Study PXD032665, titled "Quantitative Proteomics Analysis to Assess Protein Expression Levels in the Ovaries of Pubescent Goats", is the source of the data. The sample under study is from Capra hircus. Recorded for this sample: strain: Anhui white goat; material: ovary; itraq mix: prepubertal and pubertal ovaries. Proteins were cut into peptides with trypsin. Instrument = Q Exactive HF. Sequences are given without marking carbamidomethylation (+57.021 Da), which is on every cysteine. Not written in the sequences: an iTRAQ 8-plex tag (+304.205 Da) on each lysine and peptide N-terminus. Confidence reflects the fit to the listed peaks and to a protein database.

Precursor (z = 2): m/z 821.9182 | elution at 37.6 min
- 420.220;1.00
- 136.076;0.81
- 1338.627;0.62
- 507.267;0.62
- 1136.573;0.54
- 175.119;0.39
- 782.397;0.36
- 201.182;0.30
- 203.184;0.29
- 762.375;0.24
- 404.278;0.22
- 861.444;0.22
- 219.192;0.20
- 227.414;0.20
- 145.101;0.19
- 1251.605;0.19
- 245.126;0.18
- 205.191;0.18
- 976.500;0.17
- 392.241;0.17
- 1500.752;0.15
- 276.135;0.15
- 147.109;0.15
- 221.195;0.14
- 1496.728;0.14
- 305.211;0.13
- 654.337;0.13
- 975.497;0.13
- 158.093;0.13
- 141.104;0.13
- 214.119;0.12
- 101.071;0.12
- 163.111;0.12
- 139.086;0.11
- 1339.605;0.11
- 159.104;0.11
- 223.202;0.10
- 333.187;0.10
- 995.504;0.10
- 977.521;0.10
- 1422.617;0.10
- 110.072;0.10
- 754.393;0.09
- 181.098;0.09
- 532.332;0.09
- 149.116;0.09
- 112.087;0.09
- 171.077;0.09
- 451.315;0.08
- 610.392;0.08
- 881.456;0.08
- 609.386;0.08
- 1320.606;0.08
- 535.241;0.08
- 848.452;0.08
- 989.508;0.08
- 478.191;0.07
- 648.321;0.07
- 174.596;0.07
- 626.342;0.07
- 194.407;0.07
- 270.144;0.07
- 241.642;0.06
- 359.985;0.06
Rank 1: SDFQVNLN(+0.98)SASR
ID confidence: near certain, 99%
Modified residues: deamidation on N8
Formula: C62[13C]7H111N20[15N]O25
Calculated monoisotopic mass: 1641.8265 Da
Error: -2.8 ppm
Bonds covered: 10 of 11
Neutral mass: 1641.822 Da
Residues whose order the peaks leave open: A10-S11
Peaks accounted for: 175.119 (y1), 333.187 (y3), 420.220 (y4), 535.241 (y5), 648.321 (y6), 762.375 (y7), 861.444 (y8), 989.508 (y9), 1136.573 (y10), 1251.605 (y11), 392.241 (b1), 507.267 (b2), 654.337 (b3), 782.397 (b4), 881.456 (b5), 995.504 (b6), 158.093 (y1-NH3), 245.126 (y2-NH3), 626.342 (a3), 214.119 (int VN), 276.135 (int FQ), 101.071 (immonium Q), 112.087 (immonium R-NH3), 305.211 (whole tag)